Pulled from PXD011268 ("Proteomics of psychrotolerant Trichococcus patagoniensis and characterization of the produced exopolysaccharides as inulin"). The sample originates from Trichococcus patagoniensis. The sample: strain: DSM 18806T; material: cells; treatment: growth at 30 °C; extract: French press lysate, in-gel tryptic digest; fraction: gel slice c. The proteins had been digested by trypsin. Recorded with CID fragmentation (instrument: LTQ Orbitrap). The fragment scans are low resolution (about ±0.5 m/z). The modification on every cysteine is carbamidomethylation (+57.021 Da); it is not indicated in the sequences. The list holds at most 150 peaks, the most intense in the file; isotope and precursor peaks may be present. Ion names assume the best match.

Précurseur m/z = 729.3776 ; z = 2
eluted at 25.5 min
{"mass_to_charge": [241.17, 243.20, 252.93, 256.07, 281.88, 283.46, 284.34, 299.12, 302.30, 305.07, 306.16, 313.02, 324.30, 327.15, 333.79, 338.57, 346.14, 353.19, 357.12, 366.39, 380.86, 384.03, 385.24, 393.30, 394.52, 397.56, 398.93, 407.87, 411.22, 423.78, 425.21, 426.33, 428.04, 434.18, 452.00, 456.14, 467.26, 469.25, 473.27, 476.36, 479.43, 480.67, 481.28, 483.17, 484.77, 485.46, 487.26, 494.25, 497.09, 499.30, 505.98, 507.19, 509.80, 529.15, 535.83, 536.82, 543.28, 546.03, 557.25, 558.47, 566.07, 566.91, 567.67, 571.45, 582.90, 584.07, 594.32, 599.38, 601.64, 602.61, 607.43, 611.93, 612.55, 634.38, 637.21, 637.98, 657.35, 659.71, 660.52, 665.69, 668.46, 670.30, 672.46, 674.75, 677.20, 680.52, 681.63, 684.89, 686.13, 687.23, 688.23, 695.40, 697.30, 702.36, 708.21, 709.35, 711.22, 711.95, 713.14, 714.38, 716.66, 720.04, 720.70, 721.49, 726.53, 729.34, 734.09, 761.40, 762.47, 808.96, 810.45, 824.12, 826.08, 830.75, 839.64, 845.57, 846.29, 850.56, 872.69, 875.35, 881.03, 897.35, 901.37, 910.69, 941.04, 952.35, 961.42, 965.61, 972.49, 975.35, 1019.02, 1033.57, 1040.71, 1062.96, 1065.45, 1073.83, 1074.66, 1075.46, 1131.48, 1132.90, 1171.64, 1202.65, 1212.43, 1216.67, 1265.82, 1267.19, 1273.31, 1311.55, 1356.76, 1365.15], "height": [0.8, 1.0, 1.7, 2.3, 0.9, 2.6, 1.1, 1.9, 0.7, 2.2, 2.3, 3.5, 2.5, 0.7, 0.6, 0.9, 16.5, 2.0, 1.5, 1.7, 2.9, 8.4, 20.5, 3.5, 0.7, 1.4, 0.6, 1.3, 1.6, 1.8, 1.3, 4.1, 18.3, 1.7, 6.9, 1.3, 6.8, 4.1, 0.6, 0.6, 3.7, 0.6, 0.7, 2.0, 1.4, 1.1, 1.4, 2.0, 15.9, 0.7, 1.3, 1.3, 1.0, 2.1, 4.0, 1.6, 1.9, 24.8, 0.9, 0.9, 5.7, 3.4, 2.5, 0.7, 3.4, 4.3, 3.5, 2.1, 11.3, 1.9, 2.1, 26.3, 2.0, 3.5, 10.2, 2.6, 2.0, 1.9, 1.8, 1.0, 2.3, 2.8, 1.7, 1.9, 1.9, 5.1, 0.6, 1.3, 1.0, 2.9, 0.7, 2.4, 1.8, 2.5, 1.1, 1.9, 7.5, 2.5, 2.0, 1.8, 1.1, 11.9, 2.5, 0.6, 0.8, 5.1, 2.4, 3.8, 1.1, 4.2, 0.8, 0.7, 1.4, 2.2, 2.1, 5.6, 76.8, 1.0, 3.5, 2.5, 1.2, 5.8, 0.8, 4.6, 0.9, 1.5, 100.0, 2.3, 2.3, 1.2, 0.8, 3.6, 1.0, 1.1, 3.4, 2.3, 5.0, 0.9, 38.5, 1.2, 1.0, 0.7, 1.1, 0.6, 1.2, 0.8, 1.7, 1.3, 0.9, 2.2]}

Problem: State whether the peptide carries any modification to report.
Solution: Yes, the peptide has oxidation on M12.

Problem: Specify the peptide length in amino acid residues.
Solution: 14 amino acid residues.

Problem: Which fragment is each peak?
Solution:
634.38,y5
846.29,y7 +PD
961.42,y8 +D
1131.48,y10 +GI
601.64,y11^2 +A
637.21,y12^2 +A
256.07,b3 +LAA
384.03,b5 +AG
497.09,b6 +I
611.93,b7 +D
1065.45,b11
594.32,b7-18
469.25,a6
720.04,precursor-18^2

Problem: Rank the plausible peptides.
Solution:
- LAAAGIDPDQIM(ox)AR (very strong)